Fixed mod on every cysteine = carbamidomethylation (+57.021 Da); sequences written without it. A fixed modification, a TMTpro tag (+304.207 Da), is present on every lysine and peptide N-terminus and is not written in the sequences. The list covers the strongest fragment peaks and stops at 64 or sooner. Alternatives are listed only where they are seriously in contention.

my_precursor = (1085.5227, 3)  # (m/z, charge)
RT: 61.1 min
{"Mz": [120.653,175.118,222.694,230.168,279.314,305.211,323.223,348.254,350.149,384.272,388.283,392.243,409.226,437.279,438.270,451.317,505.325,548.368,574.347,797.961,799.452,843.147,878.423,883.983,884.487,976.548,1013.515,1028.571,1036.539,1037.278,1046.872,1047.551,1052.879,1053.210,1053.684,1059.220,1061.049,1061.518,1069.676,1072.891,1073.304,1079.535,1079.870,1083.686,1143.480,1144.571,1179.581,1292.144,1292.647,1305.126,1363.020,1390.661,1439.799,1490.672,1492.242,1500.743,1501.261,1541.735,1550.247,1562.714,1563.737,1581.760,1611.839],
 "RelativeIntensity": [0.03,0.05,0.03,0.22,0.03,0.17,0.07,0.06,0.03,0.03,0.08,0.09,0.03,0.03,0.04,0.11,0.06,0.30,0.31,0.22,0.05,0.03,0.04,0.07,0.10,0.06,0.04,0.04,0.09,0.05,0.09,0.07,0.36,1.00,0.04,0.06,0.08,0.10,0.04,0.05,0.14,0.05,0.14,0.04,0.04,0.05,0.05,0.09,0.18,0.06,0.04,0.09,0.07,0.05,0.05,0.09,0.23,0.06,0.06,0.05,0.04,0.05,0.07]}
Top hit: SLS(ph)PGAASSSSGDGDGKEGLEEPK - 90%
PTMs: phosphorylation on S3; Mass error: -21.8 ppm; Bond coverage: 10 of 23; Order not fixed by the main ion series: P4-A6, A7-S10, S11-D13, G14-D15, G16-E18, G19-E22
Peak identities:
* 305.211 = tag ion
* 392.243 = b(1)
* 451.317 = y(1)
* 505.325 = b(2)
* 548.368 = y(2)
* 574.347 = b(3)-H3PO4
* 797.961 = y(9)²⁺
* 799.452 = b(6)-H3PO4
* 883.983 = y(11)²⁺
* 884.487 = y(11)²⁺ isotope
* 976.548 = y(6)
* 1013.515 = y(14)²⁺
* 1052.879 = parent-H3PO4³⁺
* 1053.210 = parent-H3PO4³⁺ isotope
* 1079.535 = parent-H2O³⁺
* 1079.870 = parent-NH3³⁺
* 1179.581 = y(18)²⁺
* 1292.144 = y(21)²⁺
* 1292.647 = y(21)²⁺ isotope
* 1305.126 = b(22)-H3PO4²⁺
* 1390.661 = b(13)-H3PO4
* 1562.714 = b(15)-H3PO4

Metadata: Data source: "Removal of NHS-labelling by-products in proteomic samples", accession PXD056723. The study covers Homo sapiens and Bos taurus. The proteins underwent trypsin digestion. Fragmentation was carried out by HCD, with Orbitrap Ascend as the instrument.